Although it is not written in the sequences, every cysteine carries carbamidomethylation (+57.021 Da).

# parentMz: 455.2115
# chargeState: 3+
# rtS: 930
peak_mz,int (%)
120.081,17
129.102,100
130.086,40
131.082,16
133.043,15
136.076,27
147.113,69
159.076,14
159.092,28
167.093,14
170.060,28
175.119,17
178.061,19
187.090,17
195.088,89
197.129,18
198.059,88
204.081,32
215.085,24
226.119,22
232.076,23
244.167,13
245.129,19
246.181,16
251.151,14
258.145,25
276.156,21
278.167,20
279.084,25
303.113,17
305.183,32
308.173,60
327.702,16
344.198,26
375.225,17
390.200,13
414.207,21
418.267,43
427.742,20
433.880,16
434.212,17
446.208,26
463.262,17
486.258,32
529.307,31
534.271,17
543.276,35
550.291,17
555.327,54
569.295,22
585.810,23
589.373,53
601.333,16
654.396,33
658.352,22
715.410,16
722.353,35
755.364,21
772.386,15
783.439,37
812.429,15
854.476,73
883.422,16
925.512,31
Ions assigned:
- y1-H2O, 129.102
- y8, 854.476
- y1, 147.113
- internal HLG, 308.173
- y5, 555.327
- y4, 418.267
- y1-NH3, 130.086
- y7, 783.439
- y10(2+), 543.276
- y6, 654.396
- y3, 305.183
- y9, 925.512
- b2, 279.084
- b2-CH4SO, 215.085
- y8(2+), 427.742
- y5(2+), 278.167
- y10-H2O(2+), 534.271
- parent-CH4SO(3+) M+1, 434.212
- internal CAA, 303.113
- y9(2+), 463.262
- parent-CH4SO(3+), 433.880
- y6(2+), 327.702
- immonium C(cam), 133.043
Proposed sequence: M[Oxidation]MCAAEVHLGTK
How sure: more likely than not, 65%
Lower-ranked matches: MM[Oxidation]CAAEVHLGTK (less likely, 35%)
These differ only in where the modification sits.
Neutral mass: 1362.613 Da

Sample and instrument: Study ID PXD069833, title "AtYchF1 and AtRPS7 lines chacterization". Species sampled: Arabidopsis thaliana. The sample: material: whole seedlings; time: 11 days old. Proteins were subjected to digestion with trypsin. Instrument: Orbitrap Fusion Lumos; fragmentation: HCD.